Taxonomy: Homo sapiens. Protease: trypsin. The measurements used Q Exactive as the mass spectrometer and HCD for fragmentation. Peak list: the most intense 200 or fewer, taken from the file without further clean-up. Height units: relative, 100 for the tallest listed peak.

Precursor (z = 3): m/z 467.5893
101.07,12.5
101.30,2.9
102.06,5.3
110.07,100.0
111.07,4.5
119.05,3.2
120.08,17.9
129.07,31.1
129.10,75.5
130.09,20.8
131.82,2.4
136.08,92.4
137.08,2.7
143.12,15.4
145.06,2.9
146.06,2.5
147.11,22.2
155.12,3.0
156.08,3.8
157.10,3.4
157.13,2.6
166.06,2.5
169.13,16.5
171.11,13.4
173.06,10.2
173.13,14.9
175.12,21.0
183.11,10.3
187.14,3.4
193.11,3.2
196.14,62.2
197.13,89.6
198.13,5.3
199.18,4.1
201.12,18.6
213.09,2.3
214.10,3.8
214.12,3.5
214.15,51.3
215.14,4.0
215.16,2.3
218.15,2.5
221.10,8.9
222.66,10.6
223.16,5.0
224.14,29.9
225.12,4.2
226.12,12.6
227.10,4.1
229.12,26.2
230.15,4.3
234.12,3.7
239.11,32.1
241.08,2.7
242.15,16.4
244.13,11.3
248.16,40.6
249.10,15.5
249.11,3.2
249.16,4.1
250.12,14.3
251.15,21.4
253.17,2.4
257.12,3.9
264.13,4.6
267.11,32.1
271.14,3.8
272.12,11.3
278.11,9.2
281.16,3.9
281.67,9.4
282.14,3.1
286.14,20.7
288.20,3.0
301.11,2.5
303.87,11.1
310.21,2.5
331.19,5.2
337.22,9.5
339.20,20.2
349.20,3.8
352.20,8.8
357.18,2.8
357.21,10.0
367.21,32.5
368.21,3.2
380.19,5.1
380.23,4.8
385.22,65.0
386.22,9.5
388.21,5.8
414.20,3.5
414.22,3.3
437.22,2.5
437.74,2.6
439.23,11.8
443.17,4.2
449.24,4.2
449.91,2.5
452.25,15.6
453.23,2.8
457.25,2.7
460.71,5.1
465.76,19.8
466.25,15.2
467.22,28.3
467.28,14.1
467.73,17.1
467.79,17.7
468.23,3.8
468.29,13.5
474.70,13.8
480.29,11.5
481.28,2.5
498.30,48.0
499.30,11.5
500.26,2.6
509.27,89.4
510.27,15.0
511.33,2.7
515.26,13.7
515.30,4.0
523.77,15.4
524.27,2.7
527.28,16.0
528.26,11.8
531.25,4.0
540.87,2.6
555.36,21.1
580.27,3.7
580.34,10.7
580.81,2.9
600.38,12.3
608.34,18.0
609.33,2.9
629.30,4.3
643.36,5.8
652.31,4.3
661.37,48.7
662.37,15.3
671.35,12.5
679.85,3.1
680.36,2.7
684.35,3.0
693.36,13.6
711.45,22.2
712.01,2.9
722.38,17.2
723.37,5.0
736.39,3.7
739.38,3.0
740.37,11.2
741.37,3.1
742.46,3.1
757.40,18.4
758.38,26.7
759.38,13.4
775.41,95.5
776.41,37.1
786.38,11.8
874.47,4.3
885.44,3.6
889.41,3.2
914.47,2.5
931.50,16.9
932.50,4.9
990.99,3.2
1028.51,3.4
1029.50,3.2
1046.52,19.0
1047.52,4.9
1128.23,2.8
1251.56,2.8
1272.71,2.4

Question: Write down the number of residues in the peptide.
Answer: 12 residues.

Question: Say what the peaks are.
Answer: y1+ (147.11) | y2+ (248.16) | y3+ (385.22) | y3++ (193.11) | y4+ (498.30) | y5+ (661.37) | y5++ (331.19) | y6+ (775.41) | y6++ (388.21) | y7+ (874.47) | y7++ (437.74) | y8+ (931.50) | y9+ (1046.52) | y9++ (523.77) | b2+ (242.15) | b5+ (527.28) | y1-H2O+ (129.10) | y1-NH3+ (130.09) | y2-H2O+ (230.15) | y3-H2O+ (367.21) | y4-H2O+ (480.29) | y4-NH3+ (481.28) | y5-H2O+ (643.36) | y6-H2O+ (757.40) | y6-NH3+ (758.38) | y8-NH3+ (914.47) | y8-H2O++ (457.25) | y9-H2O+ (1028.51) | b2-H2O+ (224.14) | b2-NH3+ (225.12) | b3-H2O+ (337.22) | b4-H2O+ (452.25) | b5-H2O+ (509.27) | b6-H2O+ (608.34) | b7-H2O+ (722.38) | b7-NH3+ (723.37) | b8-H2O+ (885.44) | a1+ (101.07) | a2+ (214.15) | int DG-CO (145.06) | int GV (157.10) | int DG (173.06) | int LD-CO (201.12) | int VN (214.12) | int HT-H2O (221.10) | int LH-CO (223.16) | int LD (229.12) | int HT (239.11) | int NY-CO (250.12) | int LH (251.15) | int GVN (271.14) | int DGV (272.12) | int NY (278.11) | int LDG (286.14) | int LHT (352.20) | int YLH (414.22) | int YLHT (515.26) | int NYLH (528.26) | immonium H (110.07) | immonium Y (136.08) | immonium H isotope (111.07) | immonium Y isotope (137.08) | a2+ isotope (215.16) | y3-H2O+ isotope (368.21) | y3+ isotope (386.22) | y4+ isotope (499.30) | b5-H2O+ isotope (510.27) | y9++ isotope (524.27) | b6-H2O+ isotope (609.33) | y5+ isotope (662.37) | y6-NH3+ isotope (759.38) | y6+ isotope (776.41) | y8+ isotope (932.50) | y9-H2O+ isotope (1029.50) | y9+ isotope (1047.52)

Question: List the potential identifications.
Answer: QILDGVNYLHTK
ID confidence: 99%

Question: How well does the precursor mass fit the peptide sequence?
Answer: Against the calculated m/z of 467.5893, the error is +0.1 ppm.